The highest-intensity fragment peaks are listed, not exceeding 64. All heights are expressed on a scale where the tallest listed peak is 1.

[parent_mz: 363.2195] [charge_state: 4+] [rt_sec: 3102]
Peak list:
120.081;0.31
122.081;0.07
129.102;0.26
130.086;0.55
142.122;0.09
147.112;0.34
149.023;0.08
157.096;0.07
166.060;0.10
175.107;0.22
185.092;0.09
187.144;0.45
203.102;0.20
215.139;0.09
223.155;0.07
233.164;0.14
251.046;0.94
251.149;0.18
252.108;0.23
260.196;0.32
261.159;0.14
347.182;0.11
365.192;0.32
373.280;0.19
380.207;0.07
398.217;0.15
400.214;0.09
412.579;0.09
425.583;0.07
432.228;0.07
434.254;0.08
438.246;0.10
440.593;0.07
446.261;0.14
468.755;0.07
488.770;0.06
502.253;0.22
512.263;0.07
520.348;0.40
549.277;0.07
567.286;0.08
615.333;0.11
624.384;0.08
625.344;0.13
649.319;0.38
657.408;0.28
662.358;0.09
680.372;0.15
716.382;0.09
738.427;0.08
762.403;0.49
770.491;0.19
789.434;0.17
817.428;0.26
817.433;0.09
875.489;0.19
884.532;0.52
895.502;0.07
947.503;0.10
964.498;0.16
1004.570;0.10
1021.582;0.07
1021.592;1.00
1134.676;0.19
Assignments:
y8 1021.592
y1-NH3 130.086
y7 884.532
y3²⁺ 187.144
y4 520.348
y1 147.112
IHN internal 365.192
y2 260.196
immonium F 120.081
y5 657.408
y1-H2O 129.102
HN internal 252.108
TT-CO internal 175.107
HNLH internal 502.253
TT internal 203.102
y9 1134.676
y6 770.491
y3 373.280
IH internal 251.149
LHF internal 398.217
b6 680.372
FL internal 261.159
FL-CO internal 233.164
y11³⁺ 446.261
y8-NH3 1004.570
b6-H2O 662.358
y10³⁺ 412.579
b2 215.139
TT-H2O internal 185.092
y7-NH3²⁺ 434.254
NLHF internal 512.263
IH-CO internal 223.155
Proposed sequence: LTTIHNLHFLLK
Match confidence: firm, 99%
Theoretical neutral mass: 1448.8504 Da | Mass error: -1.0 ppm | Share of listed intensity explained: 62% | Species: Staphylococcus aureus | Residues whose order the peaks leave open: none

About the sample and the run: The sample was sourced from Staphylococcus aureus. Recorded for this sample: extract: insoluble protein fraction, trypsin digest. The protease used was trypsin. Spectra were acquired on Q Exactive.